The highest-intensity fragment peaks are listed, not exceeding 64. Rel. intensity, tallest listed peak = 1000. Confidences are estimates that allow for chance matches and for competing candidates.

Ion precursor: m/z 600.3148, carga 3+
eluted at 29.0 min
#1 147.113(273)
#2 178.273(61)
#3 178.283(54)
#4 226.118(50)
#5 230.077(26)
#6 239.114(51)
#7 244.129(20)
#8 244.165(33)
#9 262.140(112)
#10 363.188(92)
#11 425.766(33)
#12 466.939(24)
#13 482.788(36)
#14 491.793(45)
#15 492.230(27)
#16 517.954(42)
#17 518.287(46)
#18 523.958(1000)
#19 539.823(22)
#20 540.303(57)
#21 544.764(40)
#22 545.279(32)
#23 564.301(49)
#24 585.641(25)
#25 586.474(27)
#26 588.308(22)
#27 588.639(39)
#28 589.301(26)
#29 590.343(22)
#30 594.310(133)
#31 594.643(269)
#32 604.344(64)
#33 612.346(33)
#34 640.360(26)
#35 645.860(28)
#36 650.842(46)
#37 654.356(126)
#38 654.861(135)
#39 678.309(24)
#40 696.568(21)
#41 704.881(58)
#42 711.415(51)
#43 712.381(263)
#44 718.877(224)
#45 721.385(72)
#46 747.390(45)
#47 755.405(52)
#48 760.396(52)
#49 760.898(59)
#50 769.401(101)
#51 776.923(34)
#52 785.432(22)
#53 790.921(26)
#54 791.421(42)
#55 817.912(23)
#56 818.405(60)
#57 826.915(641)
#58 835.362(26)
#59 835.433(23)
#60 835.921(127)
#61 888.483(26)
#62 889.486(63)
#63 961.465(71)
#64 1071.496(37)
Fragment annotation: 523.96 -> y13(3+), 826.92 -> b14(2+), 147.11 -> y1, 594.64 -> precursor-17(3+), 718.88 -> b12(2+), 654.86 -> b11(2+) iso1, 654.36 -> b11(2+), 262.14 -> y2, 769.40 -> b13(2+), 363.19 -> y3, 818.41 -> b14-17(2+), 760.90 -> b13-18(2+) iso1, 540.30 -> b9(2+), 760.40 -> b13-18(2+), 711.42 -> b6, 650.84 -> y11(2+), 544.76 -> y9(2+), 1071.50 -> y9-17, 482.79 -> b8(2+), 776.92 -> y13-17(2+), 612.35 -> b5, 492.23 -> y4, 230.08 -> b2, 835.36 -> y7, 817.91 -> b14-18(2+), 785.43 -> y13(2+), 244.13 -> y2-18
Possible sequences: {"NDIRLVPRDVEETDK": "secure, 99%"}
Molecular formula: C75H127N23O28 | Monoisotopic mass: 1797.9221 Da | Precursor mass error: +0.3 ppm | Intensity explained: 66% | Bonds covered: 10 of 14 | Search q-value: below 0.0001 | Residues whose order the peaks leave open: N1-D2, I3-R4, P7-R8, V10-E11

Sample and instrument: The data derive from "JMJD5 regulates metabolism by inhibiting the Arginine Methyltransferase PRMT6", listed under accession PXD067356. The study's record names Homo sapiens and Mus musculus. Experimental condition: genotype: JMJD5 wild type. Proteolysis was carried out with trypsin. Fragment spectra were generated by HCD and measured on Orbitrap Fusion Lumos.